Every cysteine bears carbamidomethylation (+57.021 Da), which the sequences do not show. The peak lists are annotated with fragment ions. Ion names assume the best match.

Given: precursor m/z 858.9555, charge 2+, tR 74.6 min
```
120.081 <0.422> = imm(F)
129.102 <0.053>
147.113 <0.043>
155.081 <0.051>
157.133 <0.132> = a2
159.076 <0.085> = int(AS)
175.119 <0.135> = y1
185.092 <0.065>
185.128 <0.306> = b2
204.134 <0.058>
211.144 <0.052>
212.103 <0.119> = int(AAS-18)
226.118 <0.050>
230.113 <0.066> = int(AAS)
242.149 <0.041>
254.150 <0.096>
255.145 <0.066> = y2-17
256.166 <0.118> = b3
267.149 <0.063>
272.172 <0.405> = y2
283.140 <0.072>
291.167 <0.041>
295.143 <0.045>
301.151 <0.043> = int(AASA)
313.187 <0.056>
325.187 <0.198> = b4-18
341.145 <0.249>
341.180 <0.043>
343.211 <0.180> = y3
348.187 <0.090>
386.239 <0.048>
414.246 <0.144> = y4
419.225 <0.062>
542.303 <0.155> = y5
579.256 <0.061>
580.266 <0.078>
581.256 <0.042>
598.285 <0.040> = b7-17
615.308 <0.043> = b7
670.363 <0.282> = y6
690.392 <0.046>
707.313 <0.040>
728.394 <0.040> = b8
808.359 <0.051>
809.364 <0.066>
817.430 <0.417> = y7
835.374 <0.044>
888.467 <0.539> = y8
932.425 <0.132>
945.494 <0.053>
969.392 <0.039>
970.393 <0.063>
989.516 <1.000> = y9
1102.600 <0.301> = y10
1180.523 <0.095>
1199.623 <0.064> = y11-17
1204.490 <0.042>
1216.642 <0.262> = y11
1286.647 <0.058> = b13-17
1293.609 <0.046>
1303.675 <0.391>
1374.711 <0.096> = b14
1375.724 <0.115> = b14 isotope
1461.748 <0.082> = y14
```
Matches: {"LAASASNLTAFQQAAPR": "99%"}
Monoisotopic mass: 1715.8955 Da; Error: +0.6 ppm; Matched intensity: 70%; Backbone bonds with an ion: 13 of 16; Protein: Aspartyl aminopeptidase (dnpep, A0A8C4I9X2); Position in protein: 353-369; Neutral mass: 1715.896 Da

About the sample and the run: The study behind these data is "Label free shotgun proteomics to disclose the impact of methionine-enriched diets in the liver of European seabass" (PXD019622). This sample is of Dicentrarchus labrax origin. enzyme=trypsin. Acquired on Q Exactive.